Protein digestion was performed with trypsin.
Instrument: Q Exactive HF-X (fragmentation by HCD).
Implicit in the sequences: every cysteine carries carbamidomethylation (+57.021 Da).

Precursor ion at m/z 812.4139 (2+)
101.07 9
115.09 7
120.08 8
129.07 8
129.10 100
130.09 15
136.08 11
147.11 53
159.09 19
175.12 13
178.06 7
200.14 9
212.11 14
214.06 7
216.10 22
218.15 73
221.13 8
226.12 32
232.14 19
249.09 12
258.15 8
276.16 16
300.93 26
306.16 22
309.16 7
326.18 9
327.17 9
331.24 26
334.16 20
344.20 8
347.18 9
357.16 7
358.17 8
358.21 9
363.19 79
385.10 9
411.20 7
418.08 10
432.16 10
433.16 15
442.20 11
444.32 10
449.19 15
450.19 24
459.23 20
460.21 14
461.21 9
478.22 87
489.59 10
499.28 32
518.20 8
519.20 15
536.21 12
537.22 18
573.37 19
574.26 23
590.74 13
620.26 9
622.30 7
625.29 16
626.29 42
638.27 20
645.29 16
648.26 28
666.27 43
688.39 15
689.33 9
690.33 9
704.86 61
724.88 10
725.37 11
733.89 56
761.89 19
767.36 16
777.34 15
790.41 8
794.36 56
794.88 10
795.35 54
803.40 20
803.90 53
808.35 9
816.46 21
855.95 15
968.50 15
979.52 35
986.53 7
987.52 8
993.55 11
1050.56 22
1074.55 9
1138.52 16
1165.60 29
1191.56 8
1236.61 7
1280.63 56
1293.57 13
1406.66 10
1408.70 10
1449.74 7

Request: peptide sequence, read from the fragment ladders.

The neutral mass calculated from the precursor m/z 812.4139 and charge 2+ is 1622.813 Da.

We read the y series from the C-terminus, starting from water plus a proton (19.018):
y1 147.11: +128.09 = K
y2 218.15: +71.04 = A
y3 331.24: +113.09 = L/I
y4 444.32: +113.08 = L/I
y5 573.37: +129.05 = E
y6 688.39: +115.02 = D
y7 816.46: +128.07 = Q
y8 979.52: +163.06 = Y
y9 1050.56: +71.04 = A
y10 1165.60: +115.04 = D
y11 1280.63: +115.03 = D
MH+ exceeds the last y ion by 343.19, corresponding to a stretch that the mass alone does not identify

Series: b; read from: N-terminus; start: a proton (1.007):
b2 216.10: +215.09 = a gap, perhaps N + T, or Q + S
b3 344.20: +128.10 = K
b4 459.23: +115.03 = D
b5 574.26: +115.03 = D
b6 645.29: +71.03 = A
b7 808.35: +163.06 = Y
b? 1293.57: +485.22 = a stretch that the mass alone does not identify
b? 1406.66: +113.09 = L/I
Step from the last b ion to MH+ less water: 199.15 = a gap, perhaps A + K

Reading, N- to C-terminus: <215.09>KDDAYQDELLAK (unresolved stretches are given as masses). Read L as L or I.

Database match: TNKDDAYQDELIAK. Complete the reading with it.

Gap 215.09 -> TN (215.091)
Total: 1622.779 Da calculated, 1622.813 Da from the precursor.

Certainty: fairly high, 90%
Peaks accounted for: 147.11 (y1), 218.15 (y2), 331.24 (y3), 444.32 (y4), 573.37 (y5), 688.39 (y6), 816.46 (y7), 979.52 (y8), 1050.56 (y9), 1165.60 (y10), 1280.63 (y11), 1408.70 (y12), 704.86 (y12 2+), 761.89 (y13 2+), 216.10 (b2), 344.20 (b3), 459.23 (b4), 574.26 (b5), 645.29 (b6), 808.35 (b7), 590.74 (b10 2+), 1293.57 (b11), 1406.66 (b12), 129.10 (y1-H2O), 130.09 (y1-NH3), 200.14 (y2-H2O), 326.18 (b3-H2O), 327.17 (b3-NH3), 442.20 (b4-NH3), 803.40 (precursor-H2O 2+), 803.90 (precursor-NH3 2+), 358.17 (int. DEL), 101.07 (Imm-Q), 136.08 (Imm-Y)